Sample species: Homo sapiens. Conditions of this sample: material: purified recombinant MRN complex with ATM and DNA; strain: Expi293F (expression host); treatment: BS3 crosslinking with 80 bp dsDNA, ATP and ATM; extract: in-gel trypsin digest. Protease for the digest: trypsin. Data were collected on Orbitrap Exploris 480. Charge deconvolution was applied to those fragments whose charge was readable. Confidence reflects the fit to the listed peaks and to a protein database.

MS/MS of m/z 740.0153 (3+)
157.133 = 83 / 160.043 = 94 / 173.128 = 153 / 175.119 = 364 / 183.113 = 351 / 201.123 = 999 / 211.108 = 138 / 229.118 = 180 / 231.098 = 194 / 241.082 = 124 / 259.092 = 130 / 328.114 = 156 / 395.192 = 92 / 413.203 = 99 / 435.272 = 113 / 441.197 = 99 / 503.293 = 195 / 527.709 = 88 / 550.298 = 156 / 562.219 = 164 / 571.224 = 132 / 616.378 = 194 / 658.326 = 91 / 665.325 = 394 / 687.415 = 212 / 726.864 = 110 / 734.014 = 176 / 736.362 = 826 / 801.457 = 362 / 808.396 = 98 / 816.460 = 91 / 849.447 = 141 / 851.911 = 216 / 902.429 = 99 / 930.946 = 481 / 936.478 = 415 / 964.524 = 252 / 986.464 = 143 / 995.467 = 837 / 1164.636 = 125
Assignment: EVEGTSYHESLYNALQSLR + a sodium ion in place of a proton (+21.982 Da) (site open), 0.90
Protein's organism: Homo sapiens
Measured neutral mass: 2217.024 Da
Ions assigned:
- a2, 201.123
- y17^2, 995.467
- y16^2, 930.946
- y1, 175.119
- y7, 801.457
- y8, 964.524
- y14^2, 851.911
- y6, 687.415
- y4, 503.293
- y5, 616.378
- b2, 229.118
- p-H2O^3, 734.014
- b10-H2O^2, 562.219
- y17-H2O^2, 986.464
- b2-H2O, 211.108
- b10^2, 571.224
- y10, 1164.636
- y12^2, 726.864
- y15^2, 902.429
- y13^2, 808.396
- b9^2, 527.709